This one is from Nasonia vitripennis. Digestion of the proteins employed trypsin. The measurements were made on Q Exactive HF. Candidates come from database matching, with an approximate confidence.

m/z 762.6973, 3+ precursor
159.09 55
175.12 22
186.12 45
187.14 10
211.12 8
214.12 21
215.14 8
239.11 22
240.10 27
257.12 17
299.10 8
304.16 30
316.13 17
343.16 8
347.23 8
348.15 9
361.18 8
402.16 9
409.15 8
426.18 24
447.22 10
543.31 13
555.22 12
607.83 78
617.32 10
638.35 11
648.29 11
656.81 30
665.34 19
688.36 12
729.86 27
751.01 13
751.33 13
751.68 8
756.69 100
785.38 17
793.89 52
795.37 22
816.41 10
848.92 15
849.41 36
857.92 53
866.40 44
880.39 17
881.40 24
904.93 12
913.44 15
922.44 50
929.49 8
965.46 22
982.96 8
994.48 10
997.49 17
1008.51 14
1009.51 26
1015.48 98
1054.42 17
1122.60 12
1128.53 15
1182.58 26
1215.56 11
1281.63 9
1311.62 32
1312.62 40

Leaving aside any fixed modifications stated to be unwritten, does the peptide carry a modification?
Modifications to report: none.

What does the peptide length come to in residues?
18 amino acid residues.

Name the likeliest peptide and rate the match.
#1 QQWEQQEDERIQAAIEER (almost certain)

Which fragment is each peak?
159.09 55 imm. W
175.12 22 y1
186.12 45 n/a
187.14 10 n/a
211.12 8 n/a
214.12 21 n/a
215.14 8 n/a
239.11 22 b2-18
240.10 27 b2-17
257.12 17 b2
299.10 8 n/a
304.16 30 y2
316.13 17 int. WE
343.16 8 n/a
347.23 8 n/a
348.15 9 n/a
361.18 8 n/a
402.16 9 n/a
409.15 8 n/a
426.18 24 b3-17
447.22 10 n/a
543.31 13 y9^2
555.22 12 b4-17
607.83 78 y10^2
617.32 10 y5
638.35 11 n/a
648.29 11 n/a
656.81 30 n/a
665.34 19 y11^2
688.36 12 y6
729.86 27 y12^2
751.01 13 n/a
751.33 13 n/a
751.68 8 n/a
756.69 100 prec-18^3
785.38 17 y13-17^2
793.89 52 y13^2
795.37 22 n/a
816.41 10 y7
848.92 15 y14-18^2
849.41 36 y14-17^2
857.92 53 y14^2
866.40 44 n/a
880.39 17 n/a
881.40 24 n/a
904.93 12 n/a
913.44 15 y15-18^2
922.44 50 y15^2
929.49 8 n/a
965.46 22 n/a
982.96 8 b16-18^2
994.48 10 n/a
997.49 17 n/a
1008.51 14 n/a
1009.51 26 n/a
1015.48 98 y16^2
1054.42 17 b8-18
1122.60 12 n/a
1128.53 15 n/a
1182.58 26 n/a
1215.56 11 n/a
1281.63 9 n/a
1311.62 32 n/a
1312.62 40 n/a

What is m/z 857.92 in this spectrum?
The annotation at m/z 857.92 is y14^2, which stands for the last 14 residues (QQEDERIQAAIEER), charge 2+.

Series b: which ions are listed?
b2.

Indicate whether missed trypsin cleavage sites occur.
Cleavage was missed after R10, for a total of 1.

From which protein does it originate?
Eukaryotic translation initiation factor 3 subunit A (100116055, A0A7M7GFH7), residues 723 to 740.